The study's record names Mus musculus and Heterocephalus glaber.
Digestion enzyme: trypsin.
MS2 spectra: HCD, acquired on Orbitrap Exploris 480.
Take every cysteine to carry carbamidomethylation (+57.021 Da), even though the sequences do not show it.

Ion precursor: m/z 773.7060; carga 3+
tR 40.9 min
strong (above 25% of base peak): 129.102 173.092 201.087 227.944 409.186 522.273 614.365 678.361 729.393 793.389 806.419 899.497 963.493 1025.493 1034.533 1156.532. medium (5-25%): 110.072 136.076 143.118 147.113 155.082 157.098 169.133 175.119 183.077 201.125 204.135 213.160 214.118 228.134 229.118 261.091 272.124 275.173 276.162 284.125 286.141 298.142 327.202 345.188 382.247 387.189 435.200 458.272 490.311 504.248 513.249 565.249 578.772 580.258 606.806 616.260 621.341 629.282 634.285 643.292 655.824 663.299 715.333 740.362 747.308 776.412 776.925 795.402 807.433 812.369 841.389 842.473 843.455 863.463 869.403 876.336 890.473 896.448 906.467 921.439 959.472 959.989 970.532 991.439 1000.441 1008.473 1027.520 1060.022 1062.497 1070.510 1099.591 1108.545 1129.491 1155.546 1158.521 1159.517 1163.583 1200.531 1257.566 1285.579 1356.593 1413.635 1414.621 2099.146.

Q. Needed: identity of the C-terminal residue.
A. Arginine (R)

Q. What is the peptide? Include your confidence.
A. GVGPVKENDEMEAGIDGVISM(+15.99)R, probability 99%

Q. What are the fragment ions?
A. {"y1": 175.119, "y3": 409.186, "y4": 522.273, "y5": 621.341, "y6": 678.361, "y7": 793.389, "y8": 906.467, "y9": 963.493, "y10": 1034.533, "y11": 1163.583, "b2": 157.098, "b3": 214.118, "b9": 896.448, "b10": 1025.493, "b10^2+": 513.249, "b11": 1156.532, "b11^2+": 578.772, "b12": 1285.579, "b12^2+": 643.292, "b14": 1413.635, "y3-CH4SO": 345.188, "y4-CH4SO": 458.272, "y6-CH4SO": 614.365, "y7-CH4SO": 729.393, "y8-CH4SO": 842.473, "y9-CH4SO": 899.497, "y10-CH4SO": 970.532, "b10-NH3": 1008.473, "b10-H2O^2+": 504.248, "b12-H2O^2+": 634.285, "b16-H2O^2+": 812.369, "a2": 129.102, "internal GP": 155.082, "internal EA-CO": 173.092, "internal EA-H2O": 183.077, "internal EA": 201.087, "internal IS": 201.125, "internal VI": 213.160, "internal ID": 229.118, "internal EM": 261.091, "internal DGV": 272.124, "internal GID": 286.141, "internal GPVK": 382.247}
Probably co-isolated: GAVYSFDPVGSYQR (2+, m/z 773.37): b3 228.134, y7 806.419, y8 921.439, y10 1155.546